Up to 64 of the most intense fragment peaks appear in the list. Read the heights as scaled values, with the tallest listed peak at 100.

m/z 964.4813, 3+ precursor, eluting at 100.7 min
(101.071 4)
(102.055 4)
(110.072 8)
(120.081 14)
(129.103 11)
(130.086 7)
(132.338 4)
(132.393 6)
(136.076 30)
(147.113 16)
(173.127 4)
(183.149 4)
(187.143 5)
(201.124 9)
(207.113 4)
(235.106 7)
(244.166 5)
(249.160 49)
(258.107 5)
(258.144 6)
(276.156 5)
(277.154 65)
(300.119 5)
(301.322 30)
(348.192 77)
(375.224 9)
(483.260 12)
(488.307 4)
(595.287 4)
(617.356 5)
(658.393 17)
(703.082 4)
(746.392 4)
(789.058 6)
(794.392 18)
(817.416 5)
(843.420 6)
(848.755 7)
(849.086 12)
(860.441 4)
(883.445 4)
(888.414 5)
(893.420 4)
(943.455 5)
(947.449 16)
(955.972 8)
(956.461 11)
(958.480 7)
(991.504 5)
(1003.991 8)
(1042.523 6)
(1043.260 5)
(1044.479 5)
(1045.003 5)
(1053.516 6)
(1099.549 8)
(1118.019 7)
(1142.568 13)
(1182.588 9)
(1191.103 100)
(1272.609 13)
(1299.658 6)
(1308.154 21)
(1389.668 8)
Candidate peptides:
  IYAYPSNTASETGFRTVSSLEEIVEK | confident, 99%
Formula: C128H199N31O45 | Calculated mass: 2890.4236 Da | Precursor mass error: -0.5 ppm | Intensity explained: 69% | Bonds covered: 13 of 25 | Source protein: Transmembrane protein 192 (Tmem192, Q9CXT7) | Position in protein: 212-237 | Precursor neutral mass: 2890.422 Da | Residues whose order the peaks leave open: S6-T8, S10-L20
Ions assigned: 102.055 is imm E, 120.081 is imm F, 129.103 is y1-H2O, 130.086 is y1-NH3, 136.076 is imm Y, 147.113 is y1, 173.127 is TV-CO internal, 201.124 is TV internal, 207.113 is YA-CO internal, 235.106 is YA internal, 249.160 is a2, 258.144 is y2-H2O, 276.156 is y2, 277.154 is b2, 348.192 is b3, 375.224 is y3, 488.307 is y4, 617.356 is y5, 746.392 is y6, 848.755 is y23+++, 849.086 is y23+++ iso1, 955.972 is y17++, 958.480 is p-H2O+++, 991.504 is y18++, 1142.568 is y21++, 1182.588 is y22-NH3++, 1191.103 is y22++, 1272.609 is y23++, 1299.658 is b24-H2O++, 1308.154 is y24++, 1389.668 is y25++

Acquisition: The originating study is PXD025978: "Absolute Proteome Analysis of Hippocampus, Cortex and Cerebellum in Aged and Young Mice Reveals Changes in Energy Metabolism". Species: Mus musculus. Recorded for this sample: strain: C57BL/10J; extract: SDS lysate, MED FASP LysC and trypsin digest. Protein cleavage by trypsin. Acquisition details: instrument Q Exactive HF, fragmentation HCD.